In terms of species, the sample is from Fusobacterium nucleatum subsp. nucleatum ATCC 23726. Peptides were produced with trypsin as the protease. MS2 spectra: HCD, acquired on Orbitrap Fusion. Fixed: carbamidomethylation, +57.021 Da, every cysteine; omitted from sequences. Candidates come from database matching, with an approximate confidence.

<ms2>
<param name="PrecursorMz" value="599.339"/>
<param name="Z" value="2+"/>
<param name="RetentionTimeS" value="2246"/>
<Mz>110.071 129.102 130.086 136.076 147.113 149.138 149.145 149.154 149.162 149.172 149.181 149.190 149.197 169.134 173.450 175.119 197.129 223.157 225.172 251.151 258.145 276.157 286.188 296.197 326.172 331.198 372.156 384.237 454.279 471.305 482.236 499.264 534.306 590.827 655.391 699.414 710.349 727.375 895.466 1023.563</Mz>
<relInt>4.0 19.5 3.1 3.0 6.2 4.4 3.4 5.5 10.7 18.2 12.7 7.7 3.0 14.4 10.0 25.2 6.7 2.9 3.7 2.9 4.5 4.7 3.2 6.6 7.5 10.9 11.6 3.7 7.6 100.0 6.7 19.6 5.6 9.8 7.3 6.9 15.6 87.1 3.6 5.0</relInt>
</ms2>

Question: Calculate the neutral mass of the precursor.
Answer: (m/z − 1.00728) × 2 = 1196.663 Da.

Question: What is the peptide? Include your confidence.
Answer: RINDLDPAKR
Confidence: firm, 99%

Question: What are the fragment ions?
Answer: y1 = 175.12, y2-NH3 = 286.19, internal-LDP = 326.17, b3 = 384.24, y4-NH3 = 454.28, y4 = 471.31, b4-NH3 = 482.24, b4 = 499.26, p-NH3²⁺ = 590.83, y6 = 699.41, b6-NH3 = 710.35, b6 = 727.38, b8 = 895.47, b9 = 1023.56

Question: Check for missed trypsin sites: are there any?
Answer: Missed cleavage count: 2; located after R1 and K9.

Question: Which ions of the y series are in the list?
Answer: y1, y4 and y6.

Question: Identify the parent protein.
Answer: Fe(3+) ions import ATP-binding protein FbpC (fbpC, Q8RGC8), residues 67 to 76.

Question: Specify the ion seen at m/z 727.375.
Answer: Assignment for m/z 727.375: b6, i.e. the first 6 residues (RINDLD), charge 1+.